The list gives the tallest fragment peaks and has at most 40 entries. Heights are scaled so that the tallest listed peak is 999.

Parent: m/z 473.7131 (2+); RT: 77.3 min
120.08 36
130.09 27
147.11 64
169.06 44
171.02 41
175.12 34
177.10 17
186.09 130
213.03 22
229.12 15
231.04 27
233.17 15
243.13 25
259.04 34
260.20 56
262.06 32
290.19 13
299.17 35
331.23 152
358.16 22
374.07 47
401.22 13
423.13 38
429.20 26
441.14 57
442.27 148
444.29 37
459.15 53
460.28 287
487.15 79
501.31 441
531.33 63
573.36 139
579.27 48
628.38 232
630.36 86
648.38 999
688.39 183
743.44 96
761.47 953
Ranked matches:
1) C[Pyro-carbamidomethyl]DDLEALK: more likely than not
Measured neutral mass: 945.412 Da
What each peak is:
y1 +K	147.11
y2 +L	260.20
y3 +A	331.23
y4 +E	460.28
y5 +L	573.36
y6 +D	688.39
b2 +C[Pyro-carbamidomethyl]D	259.04
b3 +D	374.07
b4 +L	487.15
y1-NH3	130.09
y4-H2O	442.27
a2	231.04
a4	459.15
internal DLE	358.16
internal DLEA	429.20

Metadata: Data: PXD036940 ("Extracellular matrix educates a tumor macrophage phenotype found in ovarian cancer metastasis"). Sample from Homo sapiens. Experimental condition: clinical group: ovarian cancer metastasis; extract: ECM enrichment, urea solubilization, trypsin digest. Proteolysis was carried out with trypsin. For these measurements the instrument was Q Exactive.